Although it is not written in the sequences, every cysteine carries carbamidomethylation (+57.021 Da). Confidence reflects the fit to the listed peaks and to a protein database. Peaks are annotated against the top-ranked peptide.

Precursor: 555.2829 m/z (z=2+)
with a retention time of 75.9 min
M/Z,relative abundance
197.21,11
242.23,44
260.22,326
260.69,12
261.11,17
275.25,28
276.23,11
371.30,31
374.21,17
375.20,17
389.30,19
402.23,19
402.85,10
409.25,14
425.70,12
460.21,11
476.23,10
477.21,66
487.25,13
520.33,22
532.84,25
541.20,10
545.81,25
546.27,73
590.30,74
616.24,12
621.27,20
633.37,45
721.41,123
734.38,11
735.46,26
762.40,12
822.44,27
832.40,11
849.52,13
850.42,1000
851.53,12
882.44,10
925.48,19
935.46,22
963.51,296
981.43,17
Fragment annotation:
- y2, 260.22
- y3, 389.30
- y4, 520.33
- y5, 633.37
- b3, 477.21
- b4, 590.30
- b5, 721.41
- b6, 850.42
- b7, 963.51
- y2-H2O, 242.23
- y3-H2O, 371.30
- a6, 822.44
- a7, 935.46
- precursor-H2O^2+, 546.27
- b6 13C, 851.53
Putative peptide: [Formyl]-RYEIMEIK 90%
Precursor error: -6.7 ppm; Explained intensity: 84%; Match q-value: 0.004; Neutral mass: 1108.551 Da; Order taken from the database: R1-E3

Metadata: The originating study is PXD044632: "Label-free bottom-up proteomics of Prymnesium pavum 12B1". The analysed material came from Prymnesium parvum. Sample details: strain: 12B1; material: lyophilized cell pellet; extract: tryptic peptides (urea/SDS lysate). Proteins were cut into peptides with trypsin. Fragmentation was carried out by CID, with Orbitrap Fusion as the instrument. Fragment tolerance: 0.5 m/z.